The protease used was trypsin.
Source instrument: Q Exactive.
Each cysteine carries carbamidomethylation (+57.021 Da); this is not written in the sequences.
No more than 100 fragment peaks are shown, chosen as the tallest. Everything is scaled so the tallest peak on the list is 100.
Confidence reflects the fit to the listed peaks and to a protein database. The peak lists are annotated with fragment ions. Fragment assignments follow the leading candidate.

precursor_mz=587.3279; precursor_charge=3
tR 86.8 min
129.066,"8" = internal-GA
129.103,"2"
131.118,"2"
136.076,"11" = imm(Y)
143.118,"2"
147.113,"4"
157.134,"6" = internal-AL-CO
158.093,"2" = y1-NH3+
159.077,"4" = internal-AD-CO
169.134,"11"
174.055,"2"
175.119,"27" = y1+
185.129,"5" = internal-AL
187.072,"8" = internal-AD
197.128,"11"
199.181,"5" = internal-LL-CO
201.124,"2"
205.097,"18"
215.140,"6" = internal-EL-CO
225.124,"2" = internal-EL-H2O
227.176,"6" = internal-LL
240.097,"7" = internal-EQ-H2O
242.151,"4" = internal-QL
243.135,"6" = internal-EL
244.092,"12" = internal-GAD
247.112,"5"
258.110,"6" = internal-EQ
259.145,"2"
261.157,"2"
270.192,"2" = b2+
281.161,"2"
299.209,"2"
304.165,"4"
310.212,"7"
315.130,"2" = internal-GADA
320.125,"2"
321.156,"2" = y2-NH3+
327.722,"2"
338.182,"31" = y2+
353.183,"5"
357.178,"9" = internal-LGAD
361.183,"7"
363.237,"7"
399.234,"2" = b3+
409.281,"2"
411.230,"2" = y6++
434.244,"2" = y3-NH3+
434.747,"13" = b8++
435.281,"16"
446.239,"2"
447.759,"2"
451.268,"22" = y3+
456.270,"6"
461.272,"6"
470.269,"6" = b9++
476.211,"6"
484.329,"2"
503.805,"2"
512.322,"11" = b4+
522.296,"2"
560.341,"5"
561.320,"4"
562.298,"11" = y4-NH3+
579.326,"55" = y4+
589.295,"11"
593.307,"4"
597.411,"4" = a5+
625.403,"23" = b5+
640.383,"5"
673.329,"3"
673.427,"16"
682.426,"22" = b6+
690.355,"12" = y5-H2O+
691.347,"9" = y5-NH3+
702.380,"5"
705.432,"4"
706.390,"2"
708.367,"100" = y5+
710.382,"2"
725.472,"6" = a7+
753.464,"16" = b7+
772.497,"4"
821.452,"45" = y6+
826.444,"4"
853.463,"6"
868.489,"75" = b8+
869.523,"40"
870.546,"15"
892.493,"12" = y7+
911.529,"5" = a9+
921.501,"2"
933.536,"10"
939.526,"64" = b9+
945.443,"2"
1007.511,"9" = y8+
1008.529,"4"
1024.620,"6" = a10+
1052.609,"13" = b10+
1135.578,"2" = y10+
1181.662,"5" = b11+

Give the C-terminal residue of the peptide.
Residue: arginine (R).

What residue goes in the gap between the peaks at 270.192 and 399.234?
Measured gap 129.042 versus residue mass 129.043: a match to glutamate (E).

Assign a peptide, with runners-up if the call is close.
LRELLGADALEQLYR 99%
Looks chimeric with: FGVPVLVSINK (2+), giving 147.11 is y1+, 205.10 is b2+, 261.16 is y2+, 304.17 is b3+, 461.27 is y4+, 560.34 is y5+, 673.43 is y6+, 772.50 is y7+